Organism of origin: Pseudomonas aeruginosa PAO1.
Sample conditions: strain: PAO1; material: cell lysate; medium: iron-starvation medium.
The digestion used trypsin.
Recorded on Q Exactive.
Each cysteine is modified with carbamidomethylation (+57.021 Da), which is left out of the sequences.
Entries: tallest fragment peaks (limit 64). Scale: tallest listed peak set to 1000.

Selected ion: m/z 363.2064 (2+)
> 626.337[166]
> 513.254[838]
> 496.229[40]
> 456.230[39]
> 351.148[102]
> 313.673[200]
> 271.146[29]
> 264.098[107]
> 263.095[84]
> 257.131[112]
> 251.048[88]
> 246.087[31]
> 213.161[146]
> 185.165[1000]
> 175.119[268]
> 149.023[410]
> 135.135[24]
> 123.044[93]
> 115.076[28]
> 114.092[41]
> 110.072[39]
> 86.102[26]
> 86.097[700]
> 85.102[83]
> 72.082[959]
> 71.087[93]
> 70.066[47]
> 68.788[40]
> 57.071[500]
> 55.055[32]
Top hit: VLGGSHR
ID confidence: fairly confident
Modified residues: none
Error: +0.3 ppm
Bond coverage: 4 of 6
Protein match: Large ribosomal subunit protein uL14 (rplN, Q9HWE5)
Protein positions: 24-30
Species: Pseudomonas aeruginosa
Order taken from the database: G4-H6
Peak identities:
m/z 72.082: immonium V
m/z 86.097: immonium L/I
m/z 110.072: immonium H
m/z 175.119: y1
m/z 185.165: a2
m/z 213.161: b2
m/z 257.131: y5++
m/z 313.673: y6++
m/z 456.230: y4
m/z 496.229: y5-NH3
m/z 513.254: y5
m/z 626.337: y6